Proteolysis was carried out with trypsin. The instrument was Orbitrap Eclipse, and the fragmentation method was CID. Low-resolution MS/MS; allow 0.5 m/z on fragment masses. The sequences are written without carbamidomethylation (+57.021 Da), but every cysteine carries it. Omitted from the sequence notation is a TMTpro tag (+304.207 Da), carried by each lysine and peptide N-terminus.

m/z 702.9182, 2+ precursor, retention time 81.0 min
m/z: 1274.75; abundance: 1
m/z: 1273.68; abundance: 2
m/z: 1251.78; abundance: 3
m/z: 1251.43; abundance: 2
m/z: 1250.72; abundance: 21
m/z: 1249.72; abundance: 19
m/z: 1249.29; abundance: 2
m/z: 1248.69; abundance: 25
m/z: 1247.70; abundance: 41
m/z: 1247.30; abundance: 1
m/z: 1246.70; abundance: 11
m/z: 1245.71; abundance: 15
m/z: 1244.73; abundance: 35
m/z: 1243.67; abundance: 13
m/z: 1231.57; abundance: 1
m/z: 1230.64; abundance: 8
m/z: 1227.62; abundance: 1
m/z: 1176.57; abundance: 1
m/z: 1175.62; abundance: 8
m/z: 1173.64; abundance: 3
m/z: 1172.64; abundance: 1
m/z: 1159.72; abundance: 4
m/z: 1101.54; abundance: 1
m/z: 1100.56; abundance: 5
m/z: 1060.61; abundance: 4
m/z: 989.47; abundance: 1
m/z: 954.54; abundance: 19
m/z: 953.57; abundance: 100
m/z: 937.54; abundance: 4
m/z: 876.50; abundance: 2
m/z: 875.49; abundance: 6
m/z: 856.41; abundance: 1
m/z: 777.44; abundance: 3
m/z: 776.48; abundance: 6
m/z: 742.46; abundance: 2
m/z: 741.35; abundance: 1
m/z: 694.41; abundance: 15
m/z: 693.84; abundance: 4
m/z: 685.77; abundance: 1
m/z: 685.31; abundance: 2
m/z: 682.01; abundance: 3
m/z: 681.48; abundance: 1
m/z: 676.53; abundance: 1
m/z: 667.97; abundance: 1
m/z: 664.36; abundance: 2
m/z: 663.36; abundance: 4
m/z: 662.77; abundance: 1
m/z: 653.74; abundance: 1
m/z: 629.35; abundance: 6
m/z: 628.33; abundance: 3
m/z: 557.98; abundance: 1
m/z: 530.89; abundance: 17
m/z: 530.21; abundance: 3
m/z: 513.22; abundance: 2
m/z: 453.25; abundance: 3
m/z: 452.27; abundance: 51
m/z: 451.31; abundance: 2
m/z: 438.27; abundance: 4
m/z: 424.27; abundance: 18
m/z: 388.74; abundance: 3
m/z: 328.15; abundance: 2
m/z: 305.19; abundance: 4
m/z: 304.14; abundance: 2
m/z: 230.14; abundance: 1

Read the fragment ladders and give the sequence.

For the precursor at m/z 702.9182 in charge state 2+, the neutral mass is 1403.822 Da.

In the y series, reading runs from the C-terminus and begins at water plus a proton (19.018):
y? 530.21: +511.19 = a gap, left open
y? 629.35: +99.14 = V
y? 742.46: +113.11 = L/I
y? 953.57: +211.11 = a gap consistent with N + P
Intact peptide (MH+) less the final y ion: 451.26 = F with the terminal +304.21

Here is the b series, read from the N-terminus and starting from a proton (1.007):
b1 452.27: +451.26 = F with the terminal +304.21
b3 663.36: +211.09 = a gap consistent with N + P
b4 776.48: +113.12 = L/I
b5 875.49: +99.01 = V
b7 1060.61: +185.12 = a gap consistent with A + N, or G + Q
b8 1159.72: +99.11 = V
b9 1230.64: +70.92 = A
End of the b ladder to MH+ - H2O: 156.18 = R

Reading, N- to C-terminus: F{211.09}LV{185.12}VAR (unresolved stretches are given as masses). Any L could be I.

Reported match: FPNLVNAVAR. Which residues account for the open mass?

The gap of 211.09 is PN, calculated 211.096.
The gap of 185.12 is NA, calculated 185.080.
The peptide's calculated mass is 1403.821 Da.

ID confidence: 99%
Peak identities: 953.57 is y9 | 452.27 is b1 | 954.54 is y9 M+1 | 424.27 is a1 | 1230.64 is b9 | 875.49 is b5 | 776.48 is b4 | 629.35 is y6 | 693.84 is precursor-H2O 2+ | 663.36 is b3 | 1060.61 is b7 | 1159.72 is b8 | 530.21 is y5 | 453.25 is b1 M+1 | 777.44 is b4 M+1 | 742.46 is y7 | 876.50 is b5 M+1 | 664.36 is b3 M+1 | 1231.57 is b9 M+1